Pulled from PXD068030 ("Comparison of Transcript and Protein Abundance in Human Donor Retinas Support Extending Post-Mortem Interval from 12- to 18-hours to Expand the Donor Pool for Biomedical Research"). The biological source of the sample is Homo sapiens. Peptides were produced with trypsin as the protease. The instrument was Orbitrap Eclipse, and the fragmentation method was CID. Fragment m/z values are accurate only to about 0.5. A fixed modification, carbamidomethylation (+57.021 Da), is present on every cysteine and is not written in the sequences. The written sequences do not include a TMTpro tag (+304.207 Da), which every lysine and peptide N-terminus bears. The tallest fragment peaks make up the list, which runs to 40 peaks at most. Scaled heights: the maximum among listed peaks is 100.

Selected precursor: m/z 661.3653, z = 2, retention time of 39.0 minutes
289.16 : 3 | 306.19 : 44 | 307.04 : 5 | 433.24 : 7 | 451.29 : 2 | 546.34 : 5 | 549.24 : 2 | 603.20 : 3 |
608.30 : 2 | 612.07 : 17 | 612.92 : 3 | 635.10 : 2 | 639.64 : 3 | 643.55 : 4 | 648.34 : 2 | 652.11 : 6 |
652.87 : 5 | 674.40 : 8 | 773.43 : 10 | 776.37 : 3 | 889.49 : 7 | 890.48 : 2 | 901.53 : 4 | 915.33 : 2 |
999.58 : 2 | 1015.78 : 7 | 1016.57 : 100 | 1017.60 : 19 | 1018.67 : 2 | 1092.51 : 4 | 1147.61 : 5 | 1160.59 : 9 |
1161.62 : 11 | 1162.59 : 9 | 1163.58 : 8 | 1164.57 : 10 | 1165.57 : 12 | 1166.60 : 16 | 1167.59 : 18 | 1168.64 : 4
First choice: QLQVQDMR
Est. probability: 0.99
Close rivals: -
Mods: only the fixed ones; Molecular formula: C49[13C]7H97N15[15N]2O17S; Precursor mass error: +1.2 ppm; Share of listed intensity explained: 57%; Cleavages seen: 7 of 7; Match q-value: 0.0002; Protein: Rootletin (CROCC, Q5TZA2); Species: Homo sapiens; Residues whose order the peaks leave open: none
Fragment matches: y_2-NH3 = 289.16 | y_2 = 306.19 | b_1 = 433.24 | b_2 = 546.34 | y_4 = 549.24 | y_5 = 648.34 | b_3 = 674.40 | b_4 = 773.43 | y_6 = 776.37 | y_7 = 889.49 | y_7 isotope = 890.48 | b_5 = 901.53 | b_6-NH3 = 999.58 | b_6 = 1016.57 | b_6 isotope = 1017.60 | b_7 = 1147.61